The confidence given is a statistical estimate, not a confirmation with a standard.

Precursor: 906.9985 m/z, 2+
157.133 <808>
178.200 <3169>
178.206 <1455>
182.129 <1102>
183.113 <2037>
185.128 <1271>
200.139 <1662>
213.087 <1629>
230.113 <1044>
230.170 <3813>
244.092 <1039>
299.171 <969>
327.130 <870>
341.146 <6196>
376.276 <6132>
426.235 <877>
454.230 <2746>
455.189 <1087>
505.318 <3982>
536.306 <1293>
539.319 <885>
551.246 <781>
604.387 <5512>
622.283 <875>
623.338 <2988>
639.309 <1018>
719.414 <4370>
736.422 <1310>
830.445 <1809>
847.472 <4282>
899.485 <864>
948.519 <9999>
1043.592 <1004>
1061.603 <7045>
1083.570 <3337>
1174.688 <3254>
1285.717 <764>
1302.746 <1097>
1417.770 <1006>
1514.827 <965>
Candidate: IANPDQLLTQDVEK[+229.1629]
Confidence in the match: 0.99
Modified residues: a TMT 6/10/11-plex tag on K14 | Theoretical neutral mass: 1811.9832 Da | Matched intensity: 77% | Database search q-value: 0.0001
What each peak is: 157.13: a2+, 185.13: b2+, 213.09: internal PD, 230.11: internal TQ, 230.17: tag ion, 244.09: internal DQ, 299.17: b3+, 327.13: internal NPD, 341.15: internal PDQ, 376.28: y1+, 454.23: internal PDQL, 455.19: internal NPDQ, 505.32: y2+, 604.39: y3+, 622.28: b6-NH3+, 639.31: b6+, 719.41: y4+, 830.45: y5-NH3+, 847.47: y5+, 948.52: y6+, 1043.59: y7-H2O+, 1061.60: y7+, 1174.69: y8+, 1285.72: y9-NH3+, 1302.75: y9+, 1417.77: y10+, 1514.83: y11+

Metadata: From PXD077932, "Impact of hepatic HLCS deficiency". Species sampled: Mus musculus. Sample conditions: run type: fraction series; material: liver; genotype: Hlcs floxed; time: 24 h fasted; tmt mix: eGFP-injected control and iCre-injected Hlcs liver knockout; fraction: 19. The peptides come from proteins digested with trypsin. Tandem mass spectra were obtained on Orbitrap Fusion Lumos by means of HCD fragmentation.